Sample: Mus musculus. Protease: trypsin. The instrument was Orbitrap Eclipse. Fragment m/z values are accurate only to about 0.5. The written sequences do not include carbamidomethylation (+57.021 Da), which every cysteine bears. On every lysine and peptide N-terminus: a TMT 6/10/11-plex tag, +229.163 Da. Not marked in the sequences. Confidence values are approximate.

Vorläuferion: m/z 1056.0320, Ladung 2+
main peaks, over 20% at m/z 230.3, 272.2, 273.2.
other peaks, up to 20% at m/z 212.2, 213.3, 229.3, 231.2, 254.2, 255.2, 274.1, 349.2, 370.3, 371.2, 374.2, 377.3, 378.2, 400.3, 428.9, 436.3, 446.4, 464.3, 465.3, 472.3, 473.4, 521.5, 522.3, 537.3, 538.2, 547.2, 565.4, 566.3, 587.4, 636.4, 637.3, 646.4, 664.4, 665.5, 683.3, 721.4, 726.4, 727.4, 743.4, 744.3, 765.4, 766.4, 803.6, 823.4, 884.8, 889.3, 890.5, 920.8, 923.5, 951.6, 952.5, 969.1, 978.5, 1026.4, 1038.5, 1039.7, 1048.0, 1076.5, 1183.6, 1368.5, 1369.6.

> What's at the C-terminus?
That is arginine (R).

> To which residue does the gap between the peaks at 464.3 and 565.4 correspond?
A residue mass of 101.0, that of threonine (T), matches the observed gap of 101.1.

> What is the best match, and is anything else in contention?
{"FSTVTGESGSADTVRDPR": "99%"}

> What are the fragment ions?
254.2 -> y2-18, 255.2 -> y2-17, 272.2 -> y2, 349.2 -> a1, 377.3 -> b1, 378.2 -> b1 13C, 436.3 -> a2, 464.3 -> b2, 465.3 -> b2 13C, 565.4 -> b3, 566.3 -> b3 13C, 636.4 -> a4, 664.4 -> b4, 765.4 -> b5, 766.4 -> b5 13C, 951.6 -> b7, 1368.5 -> b12

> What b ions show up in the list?
b1, b2, b3, b4, b5, b7 and b12.

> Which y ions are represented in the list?
y2.